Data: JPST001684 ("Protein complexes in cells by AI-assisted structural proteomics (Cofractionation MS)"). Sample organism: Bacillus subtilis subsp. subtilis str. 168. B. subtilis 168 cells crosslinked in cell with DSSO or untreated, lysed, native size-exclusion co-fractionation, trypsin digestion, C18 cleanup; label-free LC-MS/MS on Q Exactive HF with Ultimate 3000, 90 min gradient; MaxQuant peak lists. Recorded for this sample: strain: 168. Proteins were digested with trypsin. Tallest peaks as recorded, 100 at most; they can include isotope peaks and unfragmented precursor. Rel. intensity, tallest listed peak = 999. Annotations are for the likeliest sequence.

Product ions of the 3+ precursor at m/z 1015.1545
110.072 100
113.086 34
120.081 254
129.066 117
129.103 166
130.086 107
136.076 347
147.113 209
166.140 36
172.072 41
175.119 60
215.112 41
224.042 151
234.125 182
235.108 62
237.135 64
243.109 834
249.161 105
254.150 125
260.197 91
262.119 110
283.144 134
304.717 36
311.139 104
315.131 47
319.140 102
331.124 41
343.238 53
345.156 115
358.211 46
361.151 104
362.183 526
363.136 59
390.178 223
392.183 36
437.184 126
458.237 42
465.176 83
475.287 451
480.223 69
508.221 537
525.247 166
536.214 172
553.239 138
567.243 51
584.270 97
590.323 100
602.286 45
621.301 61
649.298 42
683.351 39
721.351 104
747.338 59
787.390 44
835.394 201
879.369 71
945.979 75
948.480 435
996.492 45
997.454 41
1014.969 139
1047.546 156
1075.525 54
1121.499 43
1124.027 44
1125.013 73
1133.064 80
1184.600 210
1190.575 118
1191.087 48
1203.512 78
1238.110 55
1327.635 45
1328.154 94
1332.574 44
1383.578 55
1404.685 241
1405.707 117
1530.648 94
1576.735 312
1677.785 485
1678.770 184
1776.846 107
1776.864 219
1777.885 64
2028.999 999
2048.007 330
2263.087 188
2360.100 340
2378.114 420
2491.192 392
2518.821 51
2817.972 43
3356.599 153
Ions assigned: Imm-H 110.072; Imm-F 120.081; b2 129.066; y1-H2O 129.103; y1-NH3 130.086; Imm-Y 136.076; y1 147.113; GN internal 172.072; a3 215.112; NF-CO internal 234.125; HV internal 237.135; b3 243.109; y2 260.197; NF internal 262.119; FY-CO internal 283.144; FY internal 311.139; GNF internal 319.140; DNT internal 331.124; y3-H2O 343.238; a4 362.183; b4 390.178; YLD internal 392.183; y5 475.287; a5 525.247; b5-NH3 536.214; b5 553.239; y6 590.323; b6-NH3 649.298; y7 721.351; y8 835.394; y9 948.480; y10 1047.546; y11 1184.600; y25^2+ 1327.635; y13 1404.685; y15 1576.735; y16 1677.785; y17 1776.864; y20 2048.007; y22 2263.087; y23-H2O 2360.100; y23 2378.114; y24 2491.192
Suggested sequence: AGNFYLDNTGTLVTGDGYHVLNMN[Deamidated]GGTIK
ID confidence: 99%
Elemental formula: C133H203N35O45S | Intensity explained: 63% | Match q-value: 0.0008 | Protein: Flagellar basal-body rod protein FlgG (flgG, P23446) | Position in protein: 115-143 | Species: Bacillus subtilis